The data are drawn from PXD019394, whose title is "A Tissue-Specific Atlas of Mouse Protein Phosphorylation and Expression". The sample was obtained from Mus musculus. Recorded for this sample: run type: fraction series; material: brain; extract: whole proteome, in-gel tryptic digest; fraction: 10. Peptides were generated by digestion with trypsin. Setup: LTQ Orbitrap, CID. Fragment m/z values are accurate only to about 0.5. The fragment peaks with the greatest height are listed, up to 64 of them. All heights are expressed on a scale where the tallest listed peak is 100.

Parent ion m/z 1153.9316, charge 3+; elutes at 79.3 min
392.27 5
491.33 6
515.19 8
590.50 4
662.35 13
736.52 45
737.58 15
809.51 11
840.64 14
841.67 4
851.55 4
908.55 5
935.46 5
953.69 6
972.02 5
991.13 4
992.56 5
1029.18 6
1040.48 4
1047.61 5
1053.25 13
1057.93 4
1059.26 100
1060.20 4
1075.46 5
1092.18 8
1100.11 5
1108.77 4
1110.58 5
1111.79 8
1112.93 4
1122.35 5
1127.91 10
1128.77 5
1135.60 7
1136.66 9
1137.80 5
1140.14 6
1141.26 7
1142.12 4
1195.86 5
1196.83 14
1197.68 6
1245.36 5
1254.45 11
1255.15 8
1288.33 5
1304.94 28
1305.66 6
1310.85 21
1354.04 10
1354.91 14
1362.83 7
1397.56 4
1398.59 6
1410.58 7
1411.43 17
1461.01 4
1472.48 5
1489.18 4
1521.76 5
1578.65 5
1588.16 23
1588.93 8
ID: DAVPTGVLVTN[Deamidated]GDYDREQFADNQIPLLVIGTK
ID confidence: 0.85
Close rivals: none found
Modified residues: deamidation on N11 | Molecular formula: C153H243N39O52 | Monoisotopic mass: 3458.7569 Da | Mass error: +4.6 ppm | Explained intensity: 43% | Bond coverage: 11 of 31 | Species: Mus musculus | Residues the ladder does not order: D1-V3, P4-L8, T10-N11, G12-D13, D15-A20, N22-I24, P25-L27, I29-K32
Peak assignments: 840.64 (y8+) | 841.67 (y8+ 13C) | 1029.18 (y18++) | 1053.25 (y29-H2O+++ or y29-NH3+++) | 1059.26 (y29+++) | 1075.46 (b20++) | 1110.58 (y19++) | 1195.86 (y11+) | 1196.83 (y21++) | 1254.45 (y22++ or b23++) | 1304.94 (y23++) | 1310.85 (y12+ or b24++) | 1354.04 (y24++) | 1472.48 (b27++) | 1521.76 (b28++) | 1588.16 (y29++)